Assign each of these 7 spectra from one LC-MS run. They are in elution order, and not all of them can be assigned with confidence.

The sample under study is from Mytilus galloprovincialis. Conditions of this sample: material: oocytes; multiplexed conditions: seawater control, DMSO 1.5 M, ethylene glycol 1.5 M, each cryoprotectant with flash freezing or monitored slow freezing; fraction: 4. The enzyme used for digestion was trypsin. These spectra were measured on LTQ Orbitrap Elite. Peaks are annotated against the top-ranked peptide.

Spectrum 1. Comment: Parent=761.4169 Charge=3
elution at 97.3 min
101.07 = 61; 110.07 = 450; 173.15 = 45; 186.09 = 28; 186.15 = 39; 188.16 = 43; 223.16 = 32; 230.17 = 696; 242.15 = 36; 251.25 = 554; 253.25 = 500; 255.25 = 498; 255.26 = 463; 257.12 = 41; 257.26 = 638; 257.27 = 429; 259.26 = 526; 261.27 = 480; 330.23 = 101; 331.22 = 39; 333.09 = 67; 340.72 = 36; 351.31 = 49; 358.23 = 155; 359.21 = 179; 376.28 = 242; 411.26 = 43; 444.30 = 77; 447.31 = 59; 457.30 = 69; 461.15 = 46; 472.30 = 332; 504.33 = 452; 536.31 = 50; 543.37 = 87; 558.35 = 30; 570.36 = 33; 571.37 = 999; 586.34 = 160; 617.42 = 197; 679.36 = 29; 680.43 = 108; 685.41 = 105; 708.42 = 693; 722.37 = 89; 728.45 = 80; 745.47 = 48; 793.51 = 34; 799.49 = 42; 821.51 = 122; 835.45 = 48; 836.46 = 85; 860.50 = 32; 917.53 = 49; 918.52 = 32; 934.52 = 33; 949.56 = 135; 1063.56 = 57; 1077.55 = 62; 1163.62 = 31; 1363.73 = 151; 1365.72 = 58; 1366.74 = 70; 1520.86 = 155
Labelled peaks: 376.28: y1; 447.31: y2; 504.33: y3; 617.42: y4; 745.47: y5; 860.50: y6; 917.53: y7; 1077.55: y8; 359.21: b1; 472.30: b2; 571.37: b3; 708.42: b4; 821.51: b5; 411.26: b5^2; 949.56: b6; 1365.72: b10; 728.45: y5-17; 331.22: a1; 444.30: a2; 543.37: a3; 680.43: a4; 793.51: a5; 242.15: internal IGA; 257.12: internal QAG; 333.09: internal C[Carbamidomethyl]GN[Deamidated]; 461.15: internal QC[Carbamidomethyl]GN[Deamidated]; 101.07: immonium Q; 110.07: immonium H; 230.17: cleaved tag
Top hit: [TMT6plex]-EIVHLQAGQC[Carbamidomethyl]GN[Deamidated]QIGAK[TMT6plex]
Match confidence: 0.50
Lower-ranked matches: [TMT6plex]-EIVHIQAGQC[Carbamidomethyl]GN[Deamidated]QIGAK[TMT6plex] 0.50
These differ only by I and L, which have the same mass.

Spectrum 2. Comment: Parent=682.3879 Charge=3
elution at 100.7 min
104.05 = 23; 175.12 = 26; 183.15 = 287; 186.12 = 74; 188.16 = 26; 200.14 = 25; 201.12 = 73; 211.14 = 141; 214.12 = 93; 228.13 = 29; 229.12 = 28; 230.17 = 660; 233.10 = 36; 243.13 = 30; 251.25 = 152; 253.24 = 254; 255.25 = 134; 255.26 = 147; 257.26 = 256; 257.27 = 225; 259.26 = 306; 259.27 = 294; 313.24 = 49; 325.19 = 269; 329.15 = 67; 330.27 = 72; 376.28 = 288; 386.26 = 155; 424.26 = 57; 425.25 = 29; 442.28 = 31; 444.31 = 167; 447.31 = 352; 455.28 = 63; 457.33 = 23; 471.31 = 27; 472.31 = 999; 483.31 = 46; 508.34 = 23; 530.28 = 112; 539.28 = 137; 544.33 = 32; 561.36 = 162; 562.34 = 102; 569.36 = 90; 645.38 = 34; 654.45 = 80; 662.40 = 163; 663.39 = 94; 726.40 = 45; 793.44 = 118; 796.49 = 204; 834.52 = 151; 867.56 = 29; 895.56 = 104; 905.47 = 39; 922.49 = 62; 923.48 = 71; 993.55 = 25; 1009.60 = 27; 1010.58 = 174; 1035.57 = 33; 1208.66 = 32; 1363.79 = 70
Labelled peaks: 376.28: y1; 447.31: y2; 561.36: y3; 662.40: y4; 793.44: y5; 922.49: y6; 1035.57: y7; 472.31: b2; 569.36: b3; 796.49: b5; 895.56: b6; 1010.58: b7; 562.34: b8^2; 544.33: y3-17; 645.38: y4-17; 905.47: y6-17; 455.28: b2-17; 993.55: b7-17; 444.31: a2; 867.56: a6; 325.19: internal PIN; 329.15: internal NVD; 424.26: internal PINV; 539.28: internal PINVD; 104.05: immonium M; 230.17: cleaved tag
Top hit: NK[TMT6plex]PINVDIEMTNAK[TMT6plex]
Match confidence: 0.99
Mass error: +1.3 ppm | Share of listed intensity explained: 54% | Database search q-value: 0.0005 | Species: Mytilus galloprovincialis

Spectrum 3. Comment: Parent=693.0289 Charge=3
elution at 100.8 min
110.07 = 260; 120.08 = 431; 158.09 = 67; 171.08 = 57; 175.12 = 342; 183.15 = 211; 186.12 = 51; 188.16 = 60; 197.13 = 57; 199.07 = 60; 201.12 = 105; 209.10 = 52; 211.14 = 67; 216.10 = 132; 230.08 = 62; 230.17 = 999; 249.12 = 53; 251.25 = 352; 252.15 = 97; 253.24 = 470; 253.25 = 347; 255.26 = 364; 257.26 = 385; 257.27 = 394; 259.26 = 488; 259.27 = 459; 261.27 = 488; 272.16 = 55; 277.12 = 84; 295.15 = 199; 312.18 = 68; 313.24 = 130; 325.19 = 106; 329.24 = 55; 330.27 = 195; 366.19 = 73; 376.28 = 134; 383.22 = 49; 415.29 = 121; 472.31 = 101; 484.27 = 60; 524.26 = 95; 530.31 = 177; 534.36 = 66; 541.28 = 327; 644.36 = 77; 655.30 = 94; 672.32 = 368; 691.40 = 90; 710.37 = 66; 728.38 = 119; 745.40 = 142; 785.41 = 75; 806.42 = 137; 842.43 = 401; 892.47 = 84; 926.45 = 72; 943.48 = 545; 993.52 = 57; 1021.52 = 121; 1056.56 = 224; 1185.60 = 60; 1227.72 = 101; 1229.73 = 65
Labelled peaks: 175.12: y1; 312.18: y2; 383.22: y3; 484.27: y4; 541.28: y5; 672.32: y6; 785.41: y7; 842.43: y8; 943.48: y9; 1056.56: y10; 1185.60: y11; 216.10: b2; 745.40: b5; 892.47: b6; 1021.52: b7; 158.09: y1-17; 295.15: y2-17; 366.19: y3-17; 524.26: y5-17; 655.30: y6-17; 926.45: y9-17; 199.07: b2-17; 728.38: b5-17; 993.52: a7; 272.16: internal ITG; 530.31: internal DGK[TMT6plex]; 644.36: internal NDGK[TMT6plex]; 691.40: internal GK[TMT6plex]FE; 110.07: immonium H; 120.08: immonium F; 230.17: cleaved tag
Top hit: TNDGK[TMT6plex]FEITGIMGTAHR
Match confidence: 0.99
Mass error: +1.1 ppm | Share of listed intensity explained: 50% | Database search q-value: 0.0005

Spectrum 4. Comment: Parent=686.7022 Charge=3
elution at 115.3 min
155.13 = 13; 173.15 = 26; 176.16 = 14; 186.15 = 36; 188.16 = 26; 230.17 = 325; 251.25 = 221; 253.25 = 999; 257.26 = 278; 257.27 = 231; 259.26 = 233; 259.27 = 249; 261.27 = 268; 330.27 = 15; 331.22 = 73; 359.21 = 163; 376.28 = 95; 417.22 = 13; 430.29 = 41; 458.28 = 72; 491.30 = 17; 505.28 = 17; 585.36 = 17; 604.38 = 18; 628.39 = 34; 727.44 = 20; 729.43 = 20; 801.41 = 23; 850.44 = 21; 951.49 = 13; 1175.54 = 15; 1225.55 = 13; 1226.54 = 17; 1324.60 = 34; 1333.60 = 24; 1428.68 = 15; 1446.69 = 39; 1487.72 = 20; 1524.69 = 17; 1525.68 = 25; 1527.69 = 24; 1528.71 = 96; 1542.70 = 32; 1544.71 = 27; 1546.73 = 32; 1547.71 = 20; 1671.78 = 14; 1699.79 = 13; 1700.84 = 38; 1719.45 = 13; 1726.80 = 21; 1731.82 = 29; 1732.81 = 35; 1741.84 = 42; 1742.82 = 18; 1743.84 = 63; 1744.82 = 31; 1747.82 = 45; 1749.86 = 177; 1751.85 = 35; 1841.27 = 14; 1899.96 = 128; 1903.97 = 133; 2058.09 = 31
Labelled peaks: nothing assigned
Top hit: not identified

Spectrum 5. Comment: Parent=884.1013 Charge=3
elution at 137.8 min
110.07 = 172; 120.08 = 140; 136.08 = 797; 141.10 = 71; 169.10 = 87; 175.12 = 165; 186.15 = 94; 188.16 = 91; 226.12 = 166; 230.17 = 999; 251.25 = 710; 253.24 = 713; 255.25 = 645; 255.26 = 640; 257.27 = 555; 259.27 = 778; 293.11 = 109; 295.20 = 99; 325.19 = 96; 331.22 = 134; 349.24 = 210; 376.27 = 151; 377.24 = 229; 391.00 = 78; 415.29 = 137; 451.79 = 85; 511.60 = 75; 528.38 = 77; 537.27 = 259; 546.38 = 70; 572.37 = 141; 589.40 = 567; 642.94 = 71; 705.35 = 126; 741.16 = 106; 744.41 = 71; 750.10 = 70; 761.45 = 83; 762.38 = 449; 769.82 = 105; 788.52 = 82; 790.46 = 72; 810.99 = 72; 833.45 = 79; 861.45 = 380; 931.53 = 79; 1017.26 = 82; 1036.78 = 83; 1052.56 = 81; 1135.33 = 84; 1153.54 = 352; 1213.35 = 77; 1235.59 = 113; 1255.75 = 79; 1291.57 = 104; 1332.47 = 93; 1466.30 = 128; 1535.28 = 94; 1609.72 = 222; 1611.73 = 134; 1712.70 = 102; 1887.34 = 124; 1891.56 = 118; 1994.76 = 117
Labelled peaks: 175.12: y1; 589.40: y3; 295.20: y3^2; 761.45: y5; 377.24: b1; 537.27: b2; 705.35: b4; 762.38: b5; 861.45: b6; 1153.54: b8; 572.37: y3-17; 744.41: y5-17; 349.24: a1; 833.45: a6; 226.12: internal PAG; 325.19: internal PAGV; 120.08: immonium F; 136.08: immonium Y; 230.17: cleaved tag
Top hit: [TMT6plex]-FC[Carbamidomethyl]PAGVYEYVETEDGN[Deamidated]GK[TMT6plex]R
Match confidence: 0.65

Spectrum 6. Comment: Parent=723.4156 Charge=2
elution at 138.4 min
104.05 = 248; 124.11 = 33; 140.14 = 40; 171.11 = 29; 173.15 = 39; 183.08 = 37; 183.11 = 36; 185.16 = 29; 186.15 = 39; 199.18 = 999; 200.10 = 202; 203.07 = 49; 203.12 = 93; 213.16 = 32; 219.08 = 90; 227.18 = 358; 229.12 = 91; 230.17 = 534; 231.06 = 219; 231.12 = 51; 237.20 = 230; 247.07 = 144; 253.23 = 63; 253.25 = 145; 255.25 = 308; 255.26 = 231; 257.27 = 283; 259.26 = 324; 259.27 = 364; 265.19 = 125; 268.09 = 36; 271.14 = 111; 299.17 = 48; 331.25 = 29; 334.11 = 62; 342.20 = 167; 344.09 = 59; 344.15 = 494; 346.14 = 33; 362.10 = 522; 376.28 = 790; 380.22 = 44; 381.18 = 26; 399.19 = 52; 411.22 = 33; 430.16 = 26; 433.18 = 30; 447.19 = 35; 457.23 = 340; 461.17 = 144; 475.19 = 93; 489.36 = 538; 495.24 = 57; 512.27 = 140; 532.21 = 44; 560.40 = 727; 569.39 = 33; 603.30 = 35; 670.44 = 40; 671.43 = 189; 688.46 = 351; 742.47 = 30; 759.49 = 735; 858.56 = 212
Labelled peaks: 376.28: y1; 489.36: y2; 560.40: y3; 688.46: y4; 759.49: y5; 858.56: y6; 227.18: b2; 342.20: b3; 457.23: b4; 670.44: y4-18; 671.43: y4-17; 742.47: y5-17; 199.18: a2; 171.11: internal VA; 200.10: internal AQ; 203.07: internal DD-28; 203.12: internal MV-28; 219.08: internal DM-28; 229.12: internal ID; 231.06: internal DD; 231.12: internal MV; 247.07: internal DM; 271.14: internal AQA; 299.17: internal VAQ; 344.15: internal IDD; 346.14: internal DMV; 362.10: internal DDM; 461.17: internal DDMV; 475.19: internal IDDM; 104.05: immonium M; 230.17: cleaved tag
Top hit: LIDDMVAQALK[TMT6plex]
Match confidence: 0.99
Mass error: +0.3 ppm | Share of listed intensity explained: 74% | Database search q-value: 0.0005

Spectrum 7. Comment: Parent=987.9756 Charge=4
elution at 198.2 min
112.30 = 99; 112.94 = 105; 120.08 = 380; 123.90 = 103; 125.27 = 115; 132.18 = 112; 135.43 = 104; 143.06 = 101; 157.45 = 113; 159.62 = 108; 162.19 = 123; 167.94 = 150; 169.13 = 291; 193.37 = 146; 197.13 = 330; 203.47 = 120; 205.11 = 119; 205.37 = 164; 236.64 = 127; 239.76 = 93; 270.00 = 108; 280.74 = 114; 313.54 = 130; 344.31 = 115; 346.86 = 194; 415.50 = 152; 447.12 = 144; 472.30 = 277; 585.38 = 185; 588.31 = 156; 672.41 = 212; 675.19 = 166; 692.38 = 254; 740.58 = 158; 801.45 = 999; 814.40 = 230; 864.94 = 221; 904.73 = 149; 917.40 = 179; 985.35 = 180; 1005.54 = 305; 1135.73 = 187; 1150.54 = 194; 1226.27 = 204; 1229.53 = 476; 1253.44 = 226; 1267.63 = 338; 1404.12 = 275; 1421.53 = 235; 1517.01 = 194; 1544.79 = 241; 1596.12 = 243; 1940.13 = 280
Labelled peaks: 588.31: y5; 814.40: y7; 1229.53: y11; 472.30: b2; 585.38: b3; 672.41: b4; 801.45: b5; 1005.54: b7; 1267.63: b9; 120.08: immonium F
Top hit: [TMT6plex]-ELLSEFGFDGDNAPVIC[Carbamidomethyl]GSALNALN[Deamidated]GENPELGENR
Match confidence: 0.65
Lower-ranked matches: [TMT6plex]-ELLSEFGFDGDNAPVIC[Carbamidomethyl]GSALNALNGEN[Deamidated]PELGENR 0.20
Species: Mytilus galloprovincialis